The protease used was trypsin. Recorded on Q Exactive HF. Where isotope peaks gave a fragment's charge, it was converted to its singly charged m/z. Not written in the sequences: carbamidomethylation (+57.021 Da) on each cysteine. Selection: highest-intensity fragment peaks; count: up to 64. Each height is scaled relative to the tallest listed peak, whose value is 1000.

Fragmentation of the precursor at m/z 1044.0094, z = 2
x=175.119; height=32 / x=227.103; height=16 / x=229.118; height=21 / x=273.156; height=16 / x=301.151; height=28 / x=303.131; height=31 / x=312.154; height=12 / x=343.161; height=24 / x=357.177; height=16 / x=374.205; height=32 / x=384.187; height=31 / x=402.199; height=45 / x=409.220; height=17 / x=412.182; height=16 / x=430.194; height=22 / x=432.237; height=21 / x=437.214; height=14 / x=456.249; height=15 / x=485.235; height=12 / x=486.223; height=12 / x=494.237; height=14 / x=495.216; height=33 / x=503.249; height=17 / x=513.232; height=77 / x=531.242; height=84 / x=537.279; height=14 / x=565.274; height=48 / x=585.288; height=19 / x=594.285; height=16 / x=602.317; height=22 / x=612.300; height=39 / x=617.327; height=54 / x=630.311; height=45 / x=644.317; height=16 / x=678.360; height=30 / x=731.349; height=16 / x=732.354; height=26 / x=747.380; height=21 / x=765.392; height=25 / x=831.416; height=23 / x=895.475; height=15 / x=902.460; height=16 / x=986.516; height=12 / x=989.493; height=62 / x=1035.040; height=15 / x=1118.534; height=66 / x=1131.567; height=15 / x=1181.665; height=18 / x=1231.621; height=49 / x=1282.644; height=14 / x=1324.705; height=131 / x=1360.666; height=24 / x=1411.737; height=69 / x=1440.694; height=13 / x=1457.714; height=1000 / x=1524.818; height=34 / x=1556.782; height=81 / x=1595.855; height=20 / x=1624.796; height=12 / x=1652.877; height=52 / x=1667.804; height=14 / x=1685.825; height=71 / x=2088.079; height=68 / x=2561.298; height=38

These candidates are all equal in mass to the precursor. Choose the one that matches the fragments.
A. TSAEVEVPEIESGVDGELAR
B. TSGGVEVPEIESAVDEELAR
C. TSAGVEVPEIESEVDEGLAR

B
Matched b and y ions by option: 1 for A, 16 for B and 2 for C.

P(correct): 99%
Marked peaks: 175.12 -> y1 | 227.10 -> int. PE | 229.12 -> int. VE | 301.15 -> int. SGGV | 303.13 -> b4 | 343.16 -> int. GGVE | 374.21 -> a5 | 384.19 -> b5-H2O | 402.20 -> b5 | 503.25 -> a6 | 513.23 -> b6-H2O | 531.24 -> b6 | 602.32 -> a7 | 612.30 -> b7-H2O | 617.33 -> y5 | 630.31 -> b7 | 732.35 -> y6 | 831.42 -> y7 | 902.46 -> y8 | 989.49 -> y9 | 1118.53 -> y10 | 1231.62 -> y11 | 1360.67 -> y12 | 1440.69 -> y13-NH3 | 1457.71 -> y13 | 1556.78 -> y14 | 1667.80 -> y15-H2O | 1685.83 -> y15